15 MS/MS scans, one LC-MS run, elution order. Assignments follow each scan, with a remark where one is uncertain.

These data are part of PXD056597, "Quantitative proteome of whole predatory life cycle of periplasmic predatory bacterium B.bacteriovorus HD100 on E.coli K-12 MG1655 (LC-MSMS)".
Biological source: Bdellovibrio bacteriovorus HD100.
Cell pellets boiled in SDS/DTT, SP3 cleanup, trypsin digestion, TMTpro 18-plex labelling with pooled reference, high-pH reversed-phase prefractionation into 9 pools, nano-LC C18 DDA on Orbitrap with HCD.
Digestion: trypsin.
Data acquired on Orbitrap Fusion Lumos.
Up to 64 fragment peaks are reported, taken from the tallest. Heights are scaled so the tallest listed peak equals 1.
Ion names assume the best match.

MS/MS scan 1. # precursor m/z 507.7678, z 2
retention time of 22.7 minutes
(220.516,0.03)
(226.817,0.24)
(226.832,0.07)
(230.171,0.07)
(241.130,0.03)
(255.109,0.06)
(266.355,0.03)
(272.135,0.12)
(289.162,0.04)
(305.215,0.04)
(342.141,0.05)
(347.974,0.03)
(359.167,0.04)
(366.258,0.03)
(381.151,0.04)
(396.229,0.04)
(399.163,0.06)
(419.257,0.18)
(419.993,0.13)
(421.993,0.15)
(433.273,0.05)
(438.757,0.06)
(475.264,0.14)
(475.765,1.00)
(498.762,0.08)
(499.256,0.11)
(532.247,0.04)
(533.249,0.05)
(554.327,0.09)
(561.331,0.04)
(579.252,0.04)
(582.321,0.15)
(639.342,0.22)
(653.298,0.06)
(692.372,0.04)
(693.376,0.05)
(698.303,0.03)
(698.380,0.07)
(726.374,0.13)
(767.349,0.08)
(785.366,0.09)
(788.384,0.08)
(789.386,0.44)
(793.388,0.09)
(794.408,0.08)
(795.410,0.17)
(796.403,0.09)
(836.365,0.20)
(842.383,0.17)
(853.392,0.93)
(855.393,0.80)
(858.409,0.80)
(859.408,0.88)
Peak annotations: 639.342 [b4+], 419.257 [b2+], 582.321 [b3+], 726.374 [b5+], 272.135 [y2-NH3+], 499.256 [prec-NH3++], 554.327 [a3+], 498.762 [prec-H2O++], 698.380 [a5+], 653.298 [y6+], 289.162 [y2+], 305.215 [tag ion], 359.167 [y3-NH3+], 579.252 [y5-NH3+]
Likeliest peptide: [+304.2071]-GGYGSNR
Confidence: probable, 90%
Intensity explained: 15% | Residues the ladder does not order: N6-R7

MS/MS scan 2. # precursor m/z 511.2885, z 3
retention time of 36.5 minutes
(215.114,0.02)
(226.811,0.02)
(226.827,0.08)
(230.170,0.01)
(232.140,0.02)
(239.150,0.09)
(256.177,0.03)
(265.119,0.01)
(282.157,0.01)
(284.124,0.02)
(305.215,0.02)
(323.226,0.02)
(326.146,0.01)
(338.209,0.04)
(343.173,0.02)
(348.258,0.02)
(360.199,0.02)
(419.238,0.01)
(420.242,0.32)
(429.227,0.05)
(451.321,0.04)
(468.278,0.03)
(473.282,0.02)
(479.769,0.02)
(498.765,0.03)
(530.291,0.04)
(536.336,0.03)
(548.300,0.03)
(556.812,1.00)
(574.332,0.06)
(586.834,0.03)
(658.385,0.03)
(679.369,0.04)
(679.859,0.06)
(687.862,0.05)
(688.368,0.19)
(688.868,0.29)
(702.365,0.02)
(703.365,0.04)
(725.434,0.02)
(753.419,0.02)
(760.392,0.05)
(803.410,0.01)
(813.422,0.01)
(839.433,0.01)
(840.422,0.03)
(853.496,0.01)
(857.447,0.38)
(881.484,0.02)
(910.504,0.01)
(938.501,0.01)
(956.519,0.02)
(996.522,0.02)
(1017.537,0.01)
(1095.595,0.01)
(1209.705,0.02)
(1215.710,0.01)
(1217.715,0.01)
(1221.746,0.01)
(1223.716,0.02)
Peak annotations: 556.812 [y10++], 857.447 [y8+], 420.242 [b1+], 574.332 [y5+], 429.227 [y8++], 760.392 [y7+], 703.365 [y6+], 530.291 [b7++], 338.209 [b3++], 679.369 [b10++], 256.177 [internal VR], 586.834 [b8++], 498.765 [y9-NH3++], 548.300 [y10-NH3++], 840.422 [y8-NH3+], 658.385 [b3-NH3+], 996.522 [y9-NH3+], 360.199 [y3+], 284.124 [internal PGE], 343.173 [y3-NH3+], 305.215 [tag ion], 479.769 [b6++], 215.114 [y2-NH3+], 473.282 [y4+], 232.140 [y2+], 1095.595 [y10-NH3+], 839.433 [y8-H2O+]
Likeliest peptide: [+304.2071]-DVRPGETLQGR
Confidence: likely, 70%
Lower-ranked matches: [+304.2071]-DVRPGETIQGR [unlikely, 30%]
These differ only by I and L, which have the same mass.

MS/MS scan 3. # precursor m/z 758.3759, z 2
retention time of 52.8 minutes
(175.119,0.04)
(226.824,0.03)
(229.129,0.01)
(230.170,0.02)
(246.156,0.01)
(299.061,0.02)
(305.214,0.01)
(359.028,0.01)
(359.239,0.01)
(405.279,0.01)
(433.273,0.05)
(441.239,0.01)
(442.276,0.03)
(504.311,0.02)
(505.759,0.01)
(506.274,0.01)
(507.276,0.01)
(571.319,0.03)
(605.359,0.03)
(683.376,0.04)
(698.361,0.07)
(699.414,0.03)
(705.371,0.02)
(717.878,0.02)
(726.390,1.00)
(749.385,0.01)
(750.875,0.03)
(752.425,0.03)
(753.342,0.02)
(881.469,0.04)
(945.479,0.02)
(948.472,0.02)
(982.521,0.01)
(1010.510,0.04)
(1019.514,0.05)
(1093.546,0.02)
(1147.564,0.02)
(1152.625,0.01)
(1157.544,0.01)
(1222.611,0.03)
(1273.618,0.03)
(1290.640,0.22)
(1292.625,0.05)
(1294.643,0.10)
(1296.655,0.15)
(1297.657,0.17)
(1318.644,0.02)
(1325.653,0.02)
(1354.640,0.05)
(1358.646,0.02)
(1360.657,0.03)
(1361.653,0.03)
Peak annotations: 175.119 [y1+], 699.414 [y7-CH4SO+], 753.342 [b4+], 945.479 [y9-CH4SO+], 749.385 [prec-H2O++], 507.276 [b2+], 305.214 [tag ion]
Likeliest peptide: [+304.2071]-SDMDM[+15.9949]IVAGTR
Confidence: probable, 85%
Intensity explained: 6% | Residues the ladder does not order: S1-D2, M3-D4, M5-T10
Likely interfering peptide: [+304.2071]-QATFEEM[+15.9949]IAR [z=2] - 246.156 [y2+], 359.239 [y3+], 504.311 [b2+], 506.274 [y4+], 605.359 [b3+], 752.425 [b4+], 881.469 [b5+], 1010.510 [b6+], 1157.544 [b7+]

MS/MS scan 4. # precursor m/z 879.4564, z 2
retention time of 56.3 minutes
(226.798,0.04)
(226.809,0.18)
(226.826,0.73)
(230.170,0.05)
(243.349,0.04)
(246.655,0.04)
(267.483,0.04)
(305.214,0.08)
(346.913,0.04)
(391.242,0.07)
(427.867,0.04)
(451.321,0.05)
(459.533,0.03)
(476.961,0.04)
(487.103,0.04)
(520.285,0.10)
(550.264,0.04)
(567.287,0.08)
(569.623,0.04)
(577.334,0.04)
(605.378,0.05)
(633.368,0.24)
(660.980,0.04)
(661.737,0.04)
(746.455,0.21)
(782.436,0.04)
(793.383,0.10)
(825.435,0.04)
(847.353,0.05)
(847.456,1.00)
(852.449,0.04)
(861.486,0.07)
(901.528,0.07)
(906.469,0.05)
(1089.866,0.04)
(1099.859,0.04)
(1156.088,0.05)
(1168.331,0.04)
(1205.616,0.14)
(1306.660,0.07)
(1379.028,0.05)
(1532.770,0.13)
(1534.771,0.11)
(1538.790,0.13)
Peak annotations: 847.456 [prec-CH4SO++], 1205.616 [y10+], 793.383 [y6+], 567.287 [y4+], 305.214 [tag ion], 901.528 [b6-CH4SO+], 1306.660 [y11+], 906.469 [y7+], 852.449 [b5+], 550.264 [y4-NH3+]
Likeliest peptide: [+304.2071]-M[+15.9949]TGEILPEYQTR
Confidence: probable, 90%
Intensity explained: 36% | Residues the ladder does not order: G3-I5, P7-E8, Y9-R12

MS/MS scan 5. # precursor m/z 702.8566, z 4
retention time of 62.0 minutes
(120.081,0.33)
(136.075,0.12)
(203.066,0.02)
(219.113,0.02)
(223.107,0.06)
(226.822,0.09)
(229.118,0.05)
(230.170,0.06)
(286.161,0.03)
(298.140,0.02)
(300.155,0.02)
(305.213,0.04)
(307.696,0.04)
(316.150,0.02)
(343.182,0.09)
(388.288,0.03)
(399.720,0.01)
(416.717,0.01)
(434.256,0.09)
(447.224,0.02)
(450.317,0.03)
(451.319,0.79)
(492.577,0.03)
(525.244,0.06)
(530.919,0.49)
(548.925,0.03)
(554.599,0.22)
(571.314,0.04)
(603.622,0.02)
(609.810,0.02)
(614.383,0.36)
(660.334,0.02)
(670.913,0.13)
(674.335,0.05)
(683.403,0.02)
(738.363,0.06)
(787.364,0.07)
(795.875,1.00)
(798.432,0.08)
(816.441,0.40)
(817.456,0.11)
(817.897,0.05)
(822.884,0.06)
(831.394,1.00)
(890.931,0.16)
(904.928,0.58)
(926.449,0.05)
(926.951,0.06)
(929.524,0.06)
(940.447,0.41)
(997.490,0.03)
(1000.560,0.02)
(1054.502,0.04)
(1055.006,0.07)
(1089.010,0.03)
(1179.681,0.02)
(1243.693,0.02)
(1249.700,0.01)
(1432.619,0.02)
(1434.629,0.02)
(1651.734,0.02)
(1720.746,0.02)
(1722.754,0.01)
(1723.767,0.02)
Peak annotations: 831.394 [b11++], 795.875 [b10++], 451.319 [y1+], 904.928 [b12++], 530.919 [b10+++], 940.447 [b13++], 816.441 [y4+], 614.383 [y2+], 120.081 [immonium F], 554.599 [b11+++], 136.075 [immonium Y], 434.256 [b1+], 343.182 [b3++], 798.432 [y4-H2O+], 787.364 [b10-NH3++], 1055.006 [b15++ 13C], 738.363 [b9++], 822.884 [b11-NH3++], 929.524 [y5+], 674.335 [b8++], 229.118 [internal ID], 1054.502 [b15++], 305.213 [tag ion], 571.314 [b2+], 307.696 [y2++], 1089.010 [b16-H2O++], 286.161 [b2++], 492.577 [b9+++], 203.066 [internal DS], 300.155 [internal AID], 219.113 [internal AF], 683.403 [y3-H2O+], 298.140 [internal IDS-H2O], 1000.560 [y6+], 609.810 [b7++], 316.150 [internal IDS], 603.622 [b12+++], 447.224 [internal FAID], 416.717 [b4++], 399.720 [y4-H2O++]
Likeliest peptide: [+304.2071]-EHNFTREEQDAFAIDSYK[+304.2071]
Confidence: confident, 99%
Intensity explained: 86% | Residues the ladder does not order: T5-E7

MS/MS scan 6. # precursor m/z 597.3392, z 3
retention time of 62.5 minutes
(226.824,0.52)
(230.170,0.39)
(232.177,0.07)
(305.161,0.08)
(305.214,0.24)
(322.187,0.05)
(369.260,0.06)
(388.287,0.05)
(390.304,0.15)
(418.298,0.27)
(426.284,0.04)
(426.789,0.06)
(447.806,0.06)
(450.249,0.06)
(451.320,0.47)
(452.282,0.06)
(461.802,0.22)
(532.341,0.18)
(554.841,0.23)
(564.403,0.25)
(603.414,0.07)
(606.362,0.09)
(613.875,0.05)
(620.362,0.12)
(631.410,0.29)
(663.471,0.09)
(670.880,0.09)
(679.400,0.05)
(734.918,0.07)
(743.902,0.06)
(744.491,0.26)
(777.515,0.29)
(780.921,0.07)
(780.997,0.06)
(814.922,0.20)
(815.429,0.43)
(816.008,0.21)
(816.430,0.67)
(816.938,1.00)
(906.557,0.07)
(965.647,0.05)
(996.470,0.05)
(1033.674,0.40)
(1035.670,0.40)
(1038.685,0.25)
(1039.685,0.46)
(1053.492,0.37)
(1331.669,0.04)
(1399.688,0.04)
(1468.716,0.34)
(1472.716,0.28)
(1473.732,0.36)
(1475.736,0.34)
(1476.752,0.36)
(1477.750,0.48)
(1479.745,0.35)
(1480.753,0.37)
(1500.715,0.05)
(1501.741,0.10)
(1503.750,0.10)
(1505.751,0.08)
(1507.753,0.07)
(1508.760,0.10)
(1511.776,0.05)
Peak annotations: 1053.492 [y9+], 777.515 [b2-NH3+], 305.214 [tag ion], 554.841 [b5++], 461.802 [b4++], 620.362 [b6++], 670.880 [b7++], 305.161 [y2-NH3+], 734.918 [b8++], 450.249 [y3+], 369.260 [b1++], 996.470 [y8+], 322.187 [y2+], 426.284 [b3++]
Likeliest peptide: [+304.2071]-K[+304.2071]GGAWMTQFR
Confidence: probable, 90%
Intensity explained: 15% | Residues the ladder does not order: F9-R10

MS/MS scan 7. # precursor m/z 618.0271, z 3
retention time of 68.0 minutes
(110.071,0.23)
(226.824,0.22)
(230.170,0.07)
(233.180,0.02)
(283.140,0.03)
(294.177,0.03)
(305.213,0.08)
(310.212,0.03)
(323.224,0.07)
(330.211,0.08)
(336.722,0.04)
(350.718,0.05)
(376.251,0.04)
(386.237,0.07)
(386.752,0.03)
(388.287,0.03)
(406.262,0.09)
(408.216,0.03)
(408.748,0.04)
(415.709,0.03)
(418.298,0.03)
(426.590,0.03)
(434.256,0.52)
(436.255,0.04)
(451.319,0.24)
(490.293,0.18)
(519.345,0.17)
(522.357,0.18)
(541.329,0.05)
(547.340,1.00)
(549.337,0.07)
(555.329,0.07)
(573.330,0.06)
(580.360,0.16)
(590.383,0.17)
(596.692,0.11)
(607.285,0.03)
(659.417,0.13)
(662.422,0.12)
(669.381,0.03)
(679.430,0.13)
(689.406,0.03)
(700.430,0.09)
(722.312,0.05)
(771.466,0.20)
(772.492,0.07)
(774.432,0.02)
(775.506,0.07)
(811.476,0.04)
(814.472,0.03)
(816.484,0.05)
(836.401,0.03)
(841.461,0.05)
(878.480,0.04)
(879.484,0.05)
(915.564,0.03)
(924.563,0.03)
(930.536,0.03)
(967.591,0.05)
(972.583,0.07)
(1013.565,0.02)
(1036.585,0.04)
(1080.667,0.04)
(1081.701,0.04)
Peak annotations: 451.319 [y1+], 110.071 [immonium H], 580.360 [y2+], 679.430 [y3+], 662.422 [b3+], 596.692 [prec-CH4SO+++], 305.213 [tag ion], 775.506 [b4+], 549.337 [b2+], 972.583 [b7-CH4SO+], 816.484 [y4+], 408.748 [y4++], 1036.585 [b7+], 436.255 [b1+], 915.564 [b6-CH4SO+], 930.536 [y6+], 1013.565 [y7-CH4SO+]
Likeliest peptide: [+304.2071]-MILLM[+15.9949]GGHVEK[+304.2071]
Confidence: confident, 99%
Intensity explained: 26% | Residues the ladder does not order: none
Likely interfering peptide: [+304.2071]-ANPIAPVIIHAK[+304.2071] [z=3] - 490.293 [b2+], 522.357 [y2+], 659.417 [y3+], 700.430 [b4+], 771.466 [b5+], 967.591 [b7+], 1080.667 [b8+], 1081.701 [y7+]

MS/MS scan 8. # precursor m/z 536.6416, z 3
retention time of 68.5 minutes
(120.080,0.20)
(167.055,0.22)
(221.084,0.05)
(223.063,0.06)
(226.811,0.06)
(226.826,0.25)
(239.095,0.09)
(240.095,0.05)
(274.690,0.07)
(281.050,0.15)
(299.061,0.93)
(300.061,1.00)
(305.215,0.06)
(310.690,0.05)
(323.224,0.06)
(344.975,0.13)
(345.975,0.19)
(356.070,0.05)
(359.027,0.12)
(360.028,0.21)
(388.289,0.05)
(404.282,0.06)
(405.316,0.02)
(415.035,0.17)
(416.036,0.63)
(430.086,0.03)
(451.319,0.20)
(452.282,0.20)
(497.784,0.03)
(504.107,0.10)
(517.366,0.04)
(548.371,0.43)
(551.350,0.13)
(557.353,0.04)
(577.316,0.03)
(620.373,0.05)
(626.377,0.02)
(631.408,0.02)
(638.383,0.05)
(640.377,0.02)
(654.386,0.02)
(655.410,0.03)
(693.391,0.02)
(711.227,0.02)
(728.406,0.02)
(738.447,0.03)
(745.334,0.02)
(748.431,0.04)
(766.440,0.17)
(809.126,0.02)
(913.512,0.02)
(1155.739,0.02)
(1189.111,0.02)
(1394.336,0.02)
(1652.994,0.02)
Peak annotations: 548.371 [y2+], 120.080 [immonium F], 451.319 [y1+], 452.282 [b1+], 766.440 [b4+], 551.350 [b2+], 274.690 [y2++], 305.215 [tag ion], 638.383 [b3+], 620.373 [b3-H2O+], 748.431 [b4-H2O+], 738.447 [a4+], 631.408 [y3-CH4SO+], 913.512 [b5+]
Likeliest peptide: [+304.2071]-FVSQFM[+15.9949]PK[+304.2071]
Confidence: confident, 99%
Intensity explained: 24% | Residues the ladder does not order: none

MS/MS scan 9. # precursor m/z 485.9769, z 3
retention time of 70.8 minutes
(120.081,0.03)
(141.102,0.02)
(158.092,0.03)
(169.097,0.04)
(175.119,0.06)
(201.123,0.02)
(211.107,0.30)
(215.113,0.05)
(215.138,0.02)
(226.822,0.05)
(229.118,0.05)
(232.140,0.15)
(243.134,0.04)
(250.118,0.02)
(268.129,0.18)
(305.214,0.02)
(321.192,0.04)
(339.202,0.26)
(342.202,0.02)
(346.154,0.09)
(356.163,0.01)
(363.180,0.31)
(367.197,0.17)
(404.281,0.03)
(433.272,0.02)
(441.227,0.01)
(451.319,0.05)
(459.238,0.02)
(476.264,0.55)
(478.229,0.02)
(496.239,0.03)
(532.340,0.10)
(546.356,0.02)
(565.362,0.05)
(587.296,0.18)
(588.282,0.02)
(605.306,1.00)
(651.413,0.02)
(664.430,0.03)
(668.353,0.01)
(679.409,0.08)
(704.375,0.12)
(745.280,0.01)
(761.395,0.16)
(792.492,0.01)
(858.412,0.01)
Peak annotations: 532.340 [b2+], 679.409 [b3+], 451.319 [y1+], 565.362 [y2+], 120.081 [immonium F], 664.430 [y3+], 404.281 [b1+], 651.413 [a3+], 305.214 [tag ion], 792.492 [b4+]
Likeliest peptide: [+304.2071]-VQFIVNK[+304.2071]
Confidence: probable, 90%
Intensity explained: 9% | Residues the ladder does not order: none

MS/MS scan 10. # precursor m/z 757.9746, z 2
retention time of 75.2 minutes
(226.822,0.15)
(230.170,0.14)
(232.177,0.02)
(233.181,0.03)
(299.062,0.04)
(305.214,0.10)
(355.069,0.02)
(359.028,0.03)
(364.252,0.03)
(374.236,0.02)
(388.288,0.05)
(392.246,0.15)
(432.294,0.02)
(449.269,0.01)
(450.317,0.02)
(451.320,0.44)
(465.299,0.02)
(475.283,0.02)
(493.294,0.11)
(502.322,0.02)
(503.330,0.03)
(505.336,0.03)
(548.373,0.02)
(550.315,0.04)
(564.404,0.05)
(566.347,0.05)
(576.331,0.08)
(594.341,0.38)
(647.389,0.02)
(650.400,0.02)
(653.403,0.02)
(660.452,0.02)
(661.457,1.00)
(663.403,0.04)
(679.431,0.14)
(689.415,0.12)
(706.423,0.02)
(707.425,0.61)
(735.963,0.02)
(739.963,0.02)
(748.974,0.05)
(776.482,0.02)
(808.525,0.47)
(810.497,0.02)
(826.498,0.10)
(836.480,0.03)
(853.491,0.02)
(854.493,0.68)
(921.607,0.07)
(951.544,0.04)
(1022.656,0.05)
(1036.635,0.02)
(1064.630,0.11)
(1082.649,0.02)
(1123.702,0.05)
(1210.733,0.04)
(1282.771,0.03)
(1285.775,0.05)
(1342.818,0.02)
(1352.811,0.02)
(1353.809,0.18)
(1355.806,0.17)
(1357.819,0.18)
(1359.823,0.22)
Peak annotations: 661.457 [y3+], 854.493 [b5+], 707.425 [b4+], 808.525 [y4+], 451.320 [y1+], 594.341 [b3+], 392.246 [b1+], 679.431 [a4+], 689.415 [b4-H2O+], 1064.630 [b7+], 493.294 [b2+], 305.214 [tag ion], 826.498 [a5+], 576.331 [b3-H2O+], 921.607 [y5+], 1123.702 [y7+], 1022.656 [y6+], 566.347 [a3+], 748.974 [prec-H2O++], 564.404 [y2+], 951.544 [b6+], 836.480 [b5-H2O+], 364.252 [a1+], 465.299 [a2+], 475.283 [b2-H2O+], 1036.635 [a7+]
Likeliest peptide: [+304.2071]-STTIFPIK[+304.2071]
Confidence: confident, 99%
Intensity explained: 73% | Residues the ladder does not order: none

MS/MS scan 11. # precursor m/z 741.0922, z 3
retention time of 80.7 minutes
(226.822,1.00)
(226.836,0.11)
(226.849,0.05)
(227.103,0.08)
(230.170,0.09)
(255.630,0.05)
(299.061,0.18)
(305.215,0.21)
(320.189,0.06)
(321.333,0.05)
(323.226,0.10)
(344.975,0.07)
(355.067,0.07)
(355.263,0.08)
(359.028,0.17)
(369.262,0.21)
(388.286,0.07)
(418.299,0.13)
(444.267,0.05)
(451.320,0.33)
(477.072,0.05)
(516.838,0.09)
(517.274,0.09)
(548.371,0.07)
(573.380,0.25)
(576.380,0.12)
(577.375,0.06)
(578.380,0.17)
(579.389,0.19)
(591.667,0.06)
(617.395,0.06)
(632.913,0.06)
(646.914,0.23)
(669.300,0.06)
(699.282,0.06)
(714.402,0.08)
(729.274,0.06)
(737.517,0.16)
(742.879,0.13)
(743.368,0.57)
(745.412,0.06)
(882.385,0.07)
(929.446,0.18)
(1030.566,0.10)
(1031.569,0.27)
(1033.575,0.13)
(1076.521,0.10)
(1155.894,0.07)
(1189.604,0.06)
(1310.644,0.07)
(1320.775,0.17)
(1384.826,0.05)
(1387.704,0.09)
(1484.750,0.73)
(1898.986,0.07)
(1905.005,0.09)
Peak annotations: 1484.750 [y12+], 743.368 [y6+], 573.380 [b5++], 646.914 [b6++], 305.215 [tag ion], 369.262 [b1++], 929.446 [y7+], 737.517 [b1+], 742.879 [y12++], 1076.521 [y8+], 1387.704 [y11+], 517.274 [y4+], 516.838 [b4++], 1189.604 [y9+]
Likeliest peptide: [+304.2071]-K[+304.2071]PPTLFWPEINDR
Confidence: confident, 99%
Intensity explained: 38% | Residues the ladder does not order: P3-T4, P8-E9, I10-R13

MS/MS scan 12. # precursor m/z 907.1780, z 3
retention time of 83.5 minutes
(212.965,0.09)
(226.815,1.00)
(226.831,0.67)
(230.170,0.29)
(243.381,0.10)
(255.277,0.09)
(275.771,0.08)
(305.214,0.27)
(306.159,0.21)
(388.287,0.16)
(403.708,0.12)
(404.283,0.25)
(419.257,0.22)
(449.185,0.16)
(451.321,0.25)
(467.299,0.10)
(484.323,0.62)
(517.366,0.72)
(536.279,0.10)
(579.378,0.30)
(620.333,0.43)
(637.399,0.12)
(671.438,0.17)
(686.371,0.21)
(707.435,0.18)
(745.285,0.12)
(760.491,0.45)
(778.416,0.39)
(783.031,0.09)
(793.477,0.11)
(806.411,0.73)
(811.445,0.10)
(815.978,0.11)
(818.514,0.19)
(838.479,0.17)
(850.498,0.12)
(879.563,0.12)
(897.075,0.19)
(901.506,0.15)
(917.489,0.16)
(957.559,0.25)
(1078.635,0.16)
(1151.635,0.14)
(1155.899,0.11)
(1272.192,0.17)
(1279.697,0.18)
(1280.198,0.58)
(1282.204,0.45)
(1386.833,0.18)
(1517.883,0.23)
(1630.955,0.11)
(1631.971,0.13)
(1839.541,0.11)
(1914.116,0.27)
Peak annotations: 806.411 [b4+], 484.323 [y4+], 620.333 [b3+], 778.416 [a4+], 305.214 [tag ion], 1914.116 [y14+], 957.559 [y14++], 1517.883 [y10+], 419.257 [b1+], 1386.833 [y9+], 901.506 [prec-NH3+++], 1631.971 [y11+ 13C], 815.978 [y11++], 1630.955 [y11+], 467.299 [y4-NH3+]
Likeliest peptide: [+304.2071]-NSNWPSVLMNENK[+304.2071]IPVIR
Confidence: probable, 90%
Intensity explained: 32% | Residues the ladder does not order: S2-N3, P5-V7, N10-I14, P15-R18

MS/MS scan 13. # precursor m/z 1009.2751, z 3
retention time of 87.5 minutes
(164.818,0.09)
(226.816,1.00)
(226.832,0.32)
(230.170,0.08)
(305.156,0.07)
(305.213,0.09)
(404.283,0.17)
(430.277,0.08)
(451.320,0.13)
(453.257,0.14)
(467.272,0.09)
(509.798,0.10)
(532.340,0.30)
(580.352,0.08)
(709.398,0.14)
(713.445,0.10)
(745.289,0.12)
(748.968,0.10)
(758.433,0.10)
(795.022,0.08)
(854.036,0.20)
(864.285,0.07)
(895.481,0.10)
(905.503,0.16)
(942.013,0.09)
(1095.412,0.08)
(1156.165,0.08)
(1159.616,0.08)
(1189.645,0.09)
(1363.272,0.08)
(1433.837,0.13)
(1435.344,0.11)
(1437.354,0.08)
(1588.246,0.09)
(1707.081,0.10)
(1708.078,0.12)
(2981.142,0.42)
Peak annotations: 532.340 [b2+], 854.036 [y11++], 404.283 [b1+], 905.503 [b5+], 451.320 [y1+], 1708.078 [y11+ 13C], 758.433 [b4+], 748.968 [y9++], 713.445 [y8++], 1707.081 [y11+], 305.213 [tag ion], 1189.645 [b8-NH3+]
Likeliest peptide: [+304.2071]-VQPEFLTSLPIAGVDGTLK[+304.2071]K[+304.2071]
Confidence: probable, 90%
Intensity explained: 31% | Residues the ladder does not order: P3-E4, L6-L9, P10-I11, G13-K19

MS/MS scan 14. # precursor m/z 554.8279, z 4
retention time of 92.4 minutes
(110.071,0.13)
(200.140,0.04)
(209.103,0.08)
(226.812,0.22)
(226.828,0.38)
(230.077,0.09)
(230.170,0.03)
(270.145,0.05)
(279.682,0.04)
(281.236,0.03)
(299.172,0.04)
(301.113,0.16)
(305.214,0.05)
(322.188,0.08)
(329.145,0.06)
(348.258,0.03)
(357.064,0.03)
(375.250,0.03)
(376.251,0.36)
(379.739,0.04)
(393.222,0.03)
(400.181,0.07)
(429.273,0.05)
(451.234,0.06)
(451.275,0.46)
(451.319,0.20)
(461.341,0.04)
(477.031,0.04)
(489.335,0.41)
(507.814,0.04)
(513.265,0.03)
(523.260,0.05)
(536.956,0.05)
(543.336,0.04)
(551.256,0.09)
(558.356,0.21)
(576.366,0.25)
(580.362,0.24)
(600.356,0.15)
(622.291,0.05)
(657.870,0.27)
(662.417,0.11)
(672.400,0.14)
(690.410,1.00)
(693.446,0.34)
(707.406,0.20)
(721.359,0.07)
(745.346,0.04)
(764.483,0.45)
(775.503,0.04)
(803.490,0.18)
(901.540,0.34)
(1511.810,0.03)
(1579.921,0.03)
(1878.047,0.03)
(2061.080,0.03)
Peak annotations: 690.410 [b4+], 451.275 [y5++], 764.483 [y4+], 489.335 [b2+], 376.251 [b1+], 693.446 [y3+], 901.540 [y5+], 657.870 [y9++], 576.366 [b3+], 580.362 [y2+], 558.356 [b3-H2O+], 707.406 [y10++], 451.319 [y1+], 803.490 [b5+], 301.113 [internal DNA], 600.356 [y8++], 672.400 [b4-H2O+], 110.071 [immonium H], 662.417 [a4+], 230.077 [internal DN], 209.103 [internal HA], 322.188 [internal AIH], 400.181 [internal VDNA], 329.145 [internal VDN], 305.214 [tag ion], 461.341 [a2+], 543.336 [y7++], 507.814 [y6++], 299.172 [internal NAI], 775.503 [a5+], 348.258 [a1+], 393.222 [internal AIHA]
Likeliest peptide: [+304.2071]-ALSNIVDNAIHALEK[+304.2071]
Confidence: confident, 99%
Intensity explained: 80% | Residues the ladder does not order: none

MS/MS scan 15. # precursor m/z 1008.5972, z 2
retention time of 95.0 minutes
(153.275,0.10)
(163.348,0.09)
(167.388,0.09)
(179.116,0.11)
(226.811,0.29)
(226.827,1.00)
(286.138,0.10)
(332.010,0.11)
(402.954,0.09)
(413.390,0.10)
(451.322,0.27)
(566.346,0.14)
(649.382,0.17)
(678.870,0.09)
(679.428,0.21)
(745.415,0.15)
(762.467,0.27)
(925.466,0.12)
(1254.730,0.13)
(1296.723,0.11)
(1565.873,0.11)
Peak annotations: 451.322 [y1+], 762.467 [b5+], 679.428 [y3+], 649.382 [b4+], 566.346 [y2+], 1254.730 [y8+], 1565.873 [b12+]
Likeliest peptide: [+304.2071]-SSGLISFLEVLDK[+304.2071]
Confidence: probable, 90%
Intensity explained: 34% | Residues the ladder does not order: S1-L4, S6-V10